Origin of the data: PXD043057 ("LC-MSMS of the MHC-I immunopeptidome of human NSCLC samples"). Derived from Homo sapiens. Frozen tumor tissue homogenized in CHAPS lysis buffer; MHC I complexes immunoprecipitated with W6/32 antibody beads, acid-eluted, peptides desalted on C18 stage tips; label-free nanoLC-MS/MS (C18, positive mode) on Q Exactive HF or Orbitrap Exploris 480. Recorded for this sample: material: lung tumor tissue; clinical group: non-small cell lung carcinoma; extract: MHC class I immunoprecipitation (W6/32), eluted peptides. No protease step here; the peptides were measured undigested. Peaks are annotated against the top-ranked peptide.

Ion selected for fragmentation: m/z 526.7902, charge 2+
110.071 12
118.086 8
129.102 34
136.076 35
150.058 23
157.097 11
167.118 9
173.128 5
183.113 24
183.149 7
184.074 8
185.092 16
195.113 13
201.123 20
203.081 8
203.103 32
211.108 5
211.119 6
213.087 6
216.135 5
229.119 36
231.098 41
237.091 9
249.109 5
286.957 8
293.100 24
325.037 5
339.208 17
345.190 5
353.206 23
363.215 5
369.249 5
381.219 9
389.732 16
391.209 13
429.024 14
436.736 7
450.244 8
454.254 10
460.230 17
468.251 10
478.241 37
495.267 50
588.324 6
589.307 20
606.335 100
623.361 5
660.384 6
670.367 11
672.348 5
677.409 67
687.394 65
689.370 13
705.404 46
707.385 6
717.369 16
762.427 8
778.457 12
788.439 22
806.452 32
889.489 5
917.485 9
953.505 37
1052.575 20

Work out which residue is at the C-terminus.
That is valine (V).

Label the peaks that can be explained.
y1 +V at 118.086, b3 +RAY at 391.209, b4 +S at 478.241, b5 +K at 606.335, b6 +V at 705.404, b6++ at 353.206, b7 +T at 806.452, b8++ +E at 468.251, y2-H2O at 229.119, b2-NH3 at 211.119, b4-H2O at 460.230, b5-H2O at 588.324, b5-NH3 at 589.307, b6-H2O at 687.394, b7-H2O at 788.439, b8-H2O at 917.485, a3 at 363.215, a4 at 450.244, a6 at 677.409, a7 at 778.457, precursor at 1052.575, int. VT-CO at 173.128, int. VT-H2O at 183.113, int. VT at 201.123, int. TE-CO at 203.103, int. TE-H2O at 213.087, int. SK at 216.135, int. TE at 231.098, imm(Y) at 136.076

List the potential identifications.
RAYSKVTEV
Posterior probability: 99%

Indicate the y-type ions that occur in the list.
y1.

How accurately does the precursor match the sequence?
The m/z should be 526.7904 in theory, so the error is -0.3 ppm.

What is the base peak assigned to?
m/z 606.335 is due to b5, that is, the first 5 residues (RAYSK), charge 1+.